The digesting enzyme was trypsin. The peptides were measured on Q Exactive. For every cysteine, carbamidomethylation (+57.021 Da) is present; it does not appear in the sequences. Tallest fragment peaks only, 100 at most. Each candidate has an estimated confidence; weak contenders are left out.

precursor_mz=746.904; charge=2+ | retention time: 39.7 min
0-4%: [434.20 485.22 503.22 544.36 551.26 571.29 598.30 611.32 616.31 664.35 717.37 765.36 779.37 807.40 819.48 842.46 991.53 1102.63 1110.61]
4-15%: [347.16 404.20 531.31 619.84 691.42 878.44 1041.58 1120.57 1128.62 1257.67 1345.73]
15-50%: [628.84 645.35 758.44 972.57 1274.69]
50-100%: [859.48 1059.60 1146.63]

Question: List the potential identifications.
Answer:
1. FAQSSITINGWLR - near certain, 99%

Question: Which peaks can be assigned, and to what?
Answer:
y(4) 531.31
y(5) 645.35
y(6) 758.44
y(7) 859.48
y(8) 972.57
y(9) 1059.60
y(10) 1146.63
y(11) 1274.69
y(12) 1345.73
b(4) 434.20
y(7)-NH3 842.46
y(9)-H2O 1041.58
y(10)-H2O 1128.62
y(11)-NH3 1257.67
y(11)-H2O^2 628.84
b(6)-H2O 616.31

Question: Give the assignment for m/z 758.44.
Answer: The ion y(6) accounts for m/z 758.44: the last 6 residues (INGWLR), charge 1+.

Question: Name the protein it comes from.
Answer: Photosystem I P700 chlorophyll a apoprotein A1 (psaA, P56766), residues 634 to 646 (other genes whose proteins hold it: 1).

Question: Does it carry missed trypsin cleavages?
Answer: No missed cleavages.